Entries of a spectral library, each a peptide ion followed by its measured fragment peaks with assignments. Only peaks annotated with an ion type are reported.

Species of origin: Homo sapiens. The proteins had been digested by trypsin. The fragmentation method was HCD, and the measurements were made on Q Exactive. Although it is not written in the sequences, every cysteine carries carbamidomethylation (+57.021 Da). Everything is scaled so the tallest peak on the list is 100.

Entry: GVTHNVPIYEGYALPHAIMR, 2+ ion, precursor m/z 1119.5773
(1630.838,100) [y14] (608.314,50) [b6]
(509.246,37) [b5] (724.390,21) [y6]
(580.319,20) [a6] (1128.596,13) [y10]
(1729.906,12) [y15] (110.071,10) [immonium H]
(1420.700,9) [y12] (395.204,8) [b4]
(1843.955,7) [y16] (590.304,7) [b6-H2O]
(591.286,7) [b6-NH3] (1257.636,7) [y11]
(452.225,6) [int(VTHN)] (353.156,6) [int(THN)]
(252.109,6) [int(HN)] (351.177,5) [int(HNV)]
(367.208,5) [a4] (239.114,5) [int(TH)]
(481.251,4) [a5] (1533.786,4) [y13]
(1514.756,4) [b14] (1110.557,4) [b10]
(175.119,4) [y1] (991.007,4) [y17^2+]
(908.512,4) [y8] (1613.809,4) [y14-NH3]
(492.217,3) [b5-NH3] (129.102,3) [a2]
(377.192,3) [b4-H2O] (837.474,3) [y7]
(306.158,3) [y2] (491.236,3) [b5-H2O]
(490.281,2) [y4] (818.445,2) [b8]
(707.361,2) [y6-NH3] (1041.531,2) [y18^2+]
(211.119,2) [int(TH-CO)] (1071.575,2) [y9]
(1401.678,2) [b13] (419.243,2) [y3]
(981.518,2) [b9] (1612.823,2) [y14-H2O]
(815.924,2) [y14^2+] (705.368,1) [b7]
Certainty: confident, 99%

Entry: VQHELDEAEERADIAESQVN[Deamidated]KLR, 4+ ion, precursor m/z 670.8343
(531.324,100) [y4] (630.391,99) [y5]
(614.302,91) [y21^4+ 13C] (110.071,74) [immonium H]
(614.051,74) [y21^4+] (761.840,62) [b13^2+]
(845.481,59) [y7] (416.297,55) [y3]
(267.108,54) [int(HE)] (1094.045,49) [y19^2+]
(853.900,47) [b15^2+] (423.245,45) [y7^2+]
(1037.504,41) [y18^2+] (365.193,35) [b3]
(758.450,34) [y6] (228.134,32) [b2]
(102.055,30) [immonium E] (175.119,28) [y1]
(918.422,26) [b16^2+] (211.107,26) [b2-NH3]
(729.699,24) [y19^3+] (772.713,24) [y20^3+]
(1158.566,23) [y20^2+] (249.098,22) [int(HE-H2O)]
(974.524,21) [y8] (979.991,21) [y17^2+]
(494.234,21) [b4] (915.472,19) [y16^2+]
(101.071,18) [immonium Q] (543.955,17) [y14^3+]
(815.428,17) [y14^2+] (216.098,17) [int(SQ)]
(239.113,16) [int(HE-CO)] (315.700,15) [y5^2+]
(288.202,15) [y2] (1045.561,14) [y9]
(371.215,13) [y6-NH3^2+] (722.345,13) [b6]
(828.458,12) [y7-NH3] (741.424,12) [y6-NH3]
(879.951,11) [y15^2+] (692.004,10) [y18^3+]
Certainty: confident, 99%

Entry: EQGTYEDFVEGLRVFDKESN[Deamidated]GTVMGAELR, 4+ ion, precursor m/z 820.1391
(933.481,100) [y9] (240.098,71) [b2-H2O]
(129.066,56) [int(GA)] (136.076,55) [immonium Y]
(676.344,43) [y6] (955.125,42) [y25^3+ 13C]
(1135.540,42) [y11] (1048.507,34) [y10]
(288.203,34) [y2] (398.167,34) [b4-H2O]
(857.756,34) [y23^3+ 13C] (545.304,33) [y5]
(900.436,27) [y24^3+] (102.055,24) [a1]
(1105.048,22) [y20^2+] (775.412,22) [y7]
(297.119,22) [b3-H2O] (258.108,21) [b2]
(857.421,19) [y23^3+] (1040.528,19) [y19^2+]
(954.791,19) [y25^3+] (131.081,18) [int(GT-CO)]
(293.113,17) [int(YE)] (408.140,15) [int(YED)]
(241.082,15) [b2-NH3] (265.118,15) [int(TY)]
(1154.583,15) [y21^2+] (876.461,14) [y8]
(237.123,14) [int(TY-CO)] (1264.583,14) [y12]
(175.119,13) [y1] (1007.480,13) [b17^2+]
(120.081,12) [immonium F] (696.842,12) [y13^2+]
(159.076,12) [int(GT)] (1285.630,11) [y23^2+]
(392.145,10) [int(EDF)] (1228.117,9) [y22^2+]
(263.102,9) [int(DF)] (245.077,7) [int(ED)]
Certainty: confident, 99%